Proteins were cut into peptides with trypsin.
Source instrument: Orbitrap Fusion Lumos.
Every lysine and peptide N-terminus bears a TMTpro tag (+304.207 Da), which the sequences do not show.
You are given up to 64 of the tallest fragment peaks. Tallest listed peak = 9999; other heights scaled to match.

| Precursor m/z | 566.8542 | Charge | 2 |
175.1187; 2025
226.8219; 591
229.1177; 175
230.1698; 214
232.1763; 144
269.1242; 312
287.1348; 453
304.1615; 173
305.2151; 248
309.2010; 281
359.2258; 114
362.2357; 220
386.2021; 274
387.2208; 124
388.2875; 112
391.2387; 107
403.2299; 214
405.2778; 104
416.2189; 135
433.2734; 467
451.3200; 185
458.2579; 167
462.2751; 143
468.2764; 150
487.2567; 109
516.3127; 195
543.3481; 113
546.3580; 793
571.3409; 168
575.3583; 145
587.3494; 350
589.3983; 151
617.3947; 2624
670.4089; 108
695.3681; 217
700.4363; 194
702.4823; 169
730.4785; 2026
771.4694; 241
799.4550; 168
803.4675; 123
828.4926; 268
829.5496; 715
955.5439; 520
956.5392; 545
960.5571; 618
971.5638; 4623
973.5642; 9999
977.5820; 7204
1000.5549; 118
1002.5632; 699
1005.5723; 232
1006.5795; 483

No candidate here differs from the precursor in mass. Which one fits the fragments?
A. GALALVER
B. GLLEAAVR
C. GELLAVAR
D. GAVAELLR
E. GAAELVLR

A fits best.

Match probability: 0.99
Peaks accounted for:
y1	175.1187
y2-NH3	287.1348
y2	304.1615
tag ion	305.2151
b1	362.2357
y3-NH3	386.2021
y3	403.2299
a2	405.2778
b2	433.2734
y4	516.3127
b3	546.3580
y5	587.3494
a4	589.3983
b4	617.3947
y6	700.4363
a5	702.4823
b5	730.4785
y7	771.4694
b6	829.5496